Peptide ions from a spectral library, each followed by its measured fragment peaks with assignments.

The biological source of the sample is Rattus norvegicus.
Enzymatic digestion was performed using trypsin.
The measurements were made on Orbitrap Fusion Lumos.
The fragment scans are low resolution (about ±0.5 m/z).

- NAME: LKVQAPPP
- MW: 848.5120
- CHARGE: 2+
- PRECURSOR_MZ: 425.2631
# MZ  Abundance  assignment
200.24  5
213.17  8  y2+
242.31  7  b2+
294.27  7
296.20  8
304.62  6
310.21  30  y3+
311.27  7
353.59  11
359.46  7
361.75  6
367.88  19  b7++
381.28  23  y4+
387.34  7
388.40  6
398.21  9
407.43  15
408.35  19
409.28  19
412.91  7
415.59  15
416.70  100  parent-H2O++
417.35  28
418.75  14
419.56  5
469.35  18  b4+
494.49  7
501.50  7
530.46  6
537.42  9
540.37  24  b5+
541.38  8  b5+ isotope
543.59  6
544.45  12
558.50  7
588.38  8
608.36  23  y6+
609.35  6  y6+ isotope
637.43  9  b6+
721.51  6
END
Certainty: almost certain, 98%

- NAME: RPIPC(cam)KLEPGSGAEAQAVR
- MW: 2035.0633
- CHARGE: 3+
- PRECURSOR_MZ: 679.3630
# MZ  Abundance  assignment
367.25  33  b3+
424.48  27
433.49  18  b7++
497.74  32  b8++
498.42  17
513.06  25
521.84  100  y11++
522.50  55
544.42  21  y5+
615.37  20
621.55  24  b18+++ or y18-H2O+++
628.46  21
630.37  66
631.20  32
632.00  16
638.53  40
643.85  16
646.20  19
647.32  37  b12++
657.63  16
658.44  16
660.42  37
661.51  89
662.32  36
663.18  28
666.81  25
667.67  21
669.99  32
670.70  35
673.28  69  y6+
747.12  25  b14++
760.50  18
801.38  21  y8+
888.44  20  y9+
940.77  19  y18++
945.52  21  y10+
994.61  70  b8+
995.58  36  b8+ isotope
1042.61  86  y11+
1043.63  52  y11+ isotope
END
Certainty: almost certain, 99%

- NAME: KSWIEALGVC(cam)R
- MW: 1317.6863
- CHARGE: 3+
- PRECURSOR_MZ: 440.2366
# MZ  Abundance  assignment
175.21  7  y1+
184.06  14
207.08  10
235.14  10
246.23  14  y4++
288.30  8
302.77  18  y5++
317.92  72
319.08  12
334.31  6
335.18  17  y2+
338.34  11  y6++
358.38  11  b6++
400.88  40
405.28  7
414.76  73  b7++
415.36  45
422.11  36
423.08  33
425.11  6
426.09  15
427.28  6
429.16  10
430.64  12
431.43  35
432.26  7
433.45  6
434.19  26  y3+
435.11  8  y3+ isotope
491.26  100  y4+
492.33  29  y4+ isotope
493.25  14
516.36  10
530.14  16
629.44  9
644.39  26  b5+
645.49  6  b5+ isotope
715.45  36  b6+
716.39  14  b6+ isotope
828.60  10  b7+
END
Certainty: almost certain, 99%

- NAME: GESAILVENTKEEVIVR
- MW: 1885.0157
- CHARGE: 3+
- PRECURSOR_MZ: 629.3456
# MZ  Abundance  assignment
286.23  16
371.34  12
372.33  8
458.32  8  b5+
471.40  19
544.48  9  y9++
561.64  23
562.43  11
563.38  9
564.40  12
566.39  11
571.44  8  b6+
572.51  12
609.07  16  y10++
617.79  13
619.87  15
620.53  8
658.68  30  y11++
670.49  9  b7+
693.39  14
694.44  20
695.44  22
715.22  54  y12++
716.07  11
720.21  13
771.80  26  y13++
786.53  11
793.67  24
794.60  10
807.28  14  y14++ or b15++
850.78  36  y15++
851.63  10
856.50  9  b16++
857.77  66
858.53  100
859.42  21
893.70  19
894.60  9
971.53  9
1030.59  13
END
Certainty: almost certain, 99%